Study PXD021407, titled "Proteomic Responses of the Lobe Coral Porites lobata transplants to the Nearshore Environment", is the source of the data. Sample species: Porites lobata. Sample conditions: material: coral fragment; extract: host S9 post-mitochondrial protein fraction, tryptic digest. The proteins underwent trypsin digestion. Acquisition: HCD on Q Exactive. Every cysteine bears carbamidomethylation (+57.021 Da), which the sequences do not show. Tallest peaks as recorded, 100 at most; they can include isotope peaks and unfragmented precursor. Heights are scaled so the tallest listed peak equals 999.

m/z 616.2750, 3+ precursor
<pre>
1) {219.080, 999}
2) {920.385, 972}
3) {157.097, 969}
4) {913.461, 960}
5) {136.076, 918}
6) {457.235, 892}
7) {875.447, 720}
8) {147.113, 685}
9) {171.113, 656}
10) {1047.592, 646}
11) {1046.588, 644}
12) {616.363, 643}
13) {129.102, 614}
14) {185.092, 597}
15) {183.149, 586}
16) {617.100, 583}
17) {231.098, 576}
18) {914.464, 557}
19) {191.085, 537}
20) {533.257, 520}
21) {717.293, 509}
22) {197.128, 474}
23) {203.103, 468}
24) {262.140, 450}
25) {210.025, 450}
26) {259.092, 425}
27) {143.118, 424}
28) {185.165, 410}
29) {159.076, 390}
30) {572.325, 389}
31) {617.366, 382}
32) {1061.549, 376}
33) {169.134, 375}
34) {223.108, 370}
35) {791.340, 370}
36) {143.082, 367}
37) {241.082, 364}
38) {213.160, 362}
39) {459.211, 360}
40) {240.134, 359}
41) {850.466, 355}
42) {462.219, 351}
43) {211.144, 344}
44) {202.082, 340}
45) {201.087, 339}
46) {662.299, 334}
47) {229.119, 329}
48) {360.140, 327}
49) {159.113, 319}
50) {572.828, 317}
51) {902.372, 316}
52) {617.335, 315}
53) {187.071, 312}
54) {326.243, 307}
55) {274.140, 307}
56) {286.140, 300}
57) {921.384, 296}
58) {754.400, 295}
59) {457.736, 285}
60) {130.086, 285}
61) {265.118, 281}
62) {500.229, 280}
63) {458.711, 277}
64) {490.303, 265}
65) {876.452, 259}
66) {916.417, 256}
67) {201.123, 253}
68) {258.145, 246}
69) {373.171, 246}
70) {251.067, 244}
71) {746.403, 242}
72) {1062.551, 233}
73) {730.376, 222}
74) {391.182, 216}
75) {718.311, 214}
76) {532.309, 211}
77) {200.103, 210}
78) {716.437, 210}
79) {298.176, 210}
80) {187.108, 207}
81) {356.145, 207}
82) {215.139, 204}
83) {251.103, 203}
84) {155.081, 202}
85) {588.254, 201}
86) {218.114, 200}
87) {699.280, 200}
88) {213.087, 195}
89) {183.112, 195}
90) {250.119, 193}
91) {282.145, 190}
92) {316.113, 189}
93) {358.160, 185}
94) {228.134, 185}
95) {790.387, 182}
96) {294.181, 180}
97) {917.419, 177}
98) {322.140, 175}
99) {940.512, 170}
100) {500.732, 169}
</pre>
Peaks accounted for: 129.102 (y1-H2O); 130.086 (y1-NH3); 147.113 (y1); 203.103 (a2); 213.087 (b2-H2O); 231.098 (b2); 262.140 (y2); 316.113 (internal AED); 356.145 (internal EEP); 358.160 (internal EEV); 360.140 (b3); 373.171 (y3-H2O); 391.182 (y3); 459.211 (b4); 462.219 (y4); 533.257 (y5); 588.254 (b5); 662.299 (y6); 699.280 (b6-H2O); 717.293 (b6); 791.340 (y7); 902.372 (y8-H2O); 920.385 (y8); 921.384 (y8 M+1)
Putative peptide: TEEVEEPIEEEAAEDK, high
Mods: none; Error: +1.5 ppm; Backbone bonds with an ion: 13 of 15; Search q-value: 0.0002; Species: Porites lobata; Observed mass: 1845.803 Da; Order not fixed by the main ion series: T1-E2, P7-I8